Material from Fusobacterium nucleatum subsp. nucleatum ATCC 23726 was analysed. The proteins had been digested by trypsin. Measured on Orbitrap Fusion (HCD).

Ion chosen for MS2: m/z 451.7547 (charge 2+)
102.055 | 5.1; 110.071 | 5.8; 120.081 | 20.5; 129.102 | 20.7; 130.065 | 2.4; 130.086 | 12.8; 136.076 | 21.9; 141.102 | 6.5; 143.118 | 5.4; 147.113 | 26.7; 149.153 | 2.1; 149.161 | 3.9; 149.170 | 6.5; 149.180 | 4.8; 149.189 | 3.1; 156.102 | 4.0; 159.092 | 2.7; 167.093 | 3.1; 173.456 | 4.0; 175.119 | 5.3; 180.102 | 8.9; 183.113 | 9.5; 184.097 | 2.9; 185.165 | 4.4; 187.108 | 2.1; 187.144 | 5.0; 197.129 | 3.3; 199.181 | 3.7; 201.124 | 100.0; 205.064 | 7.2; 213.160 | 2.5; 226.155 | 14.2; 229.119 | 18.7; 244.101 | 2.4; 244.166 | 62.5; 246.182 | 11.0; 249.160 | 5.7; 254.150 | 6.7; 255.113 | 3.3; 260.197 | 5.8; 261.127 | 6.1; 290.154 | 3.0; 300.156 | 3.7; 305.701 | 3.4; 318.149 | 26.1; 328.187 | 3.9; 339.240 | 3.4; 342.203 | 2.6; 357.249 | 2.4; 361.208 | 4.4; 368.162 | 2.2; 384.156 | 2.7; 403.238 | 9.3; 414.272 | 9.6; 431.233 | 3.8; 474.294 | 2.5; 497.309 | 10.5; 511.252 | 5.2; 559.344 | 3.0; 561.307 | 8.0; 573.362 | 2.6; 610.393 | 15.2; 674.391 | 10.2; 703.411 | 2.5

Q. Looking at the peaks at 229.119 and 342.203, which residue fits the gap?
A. Measured gap 113.084 versus residue mass 113.084: a match to leucine or isoleucine (L/I).

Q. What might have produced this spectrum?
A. DLLM[Oxidation]GLPK (0.99)

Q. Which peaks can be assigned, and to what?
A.
mz,ion
201.124,a2
244.166,y2
147.113,y1
318.149,internal LM[Oxidation]G
129.102,y1-H2O
229.119,b2
610.393,y6-CH4SO
226.155,y2-H2O
130.086,y1-NH3
497.309,y5-CH4SO
674.391,y6
414.272,y4
561.307,y5
205.064,internal M[Oxidation]G
261.127,internal LM[Oxidation]
431.233,internal LLM[Oxidation]G
339.240,y3-H2O
342.203,b3
357.249,y3

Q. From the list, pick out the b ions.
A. b2 and b3.

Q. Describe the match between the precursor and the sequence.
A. The calculated m/z is 451.7544, so the error is +0.6 ppm.

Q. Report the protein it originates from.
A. Cell shape-determining protein MreB (ppx2, D5RB70), residues 235 to 242.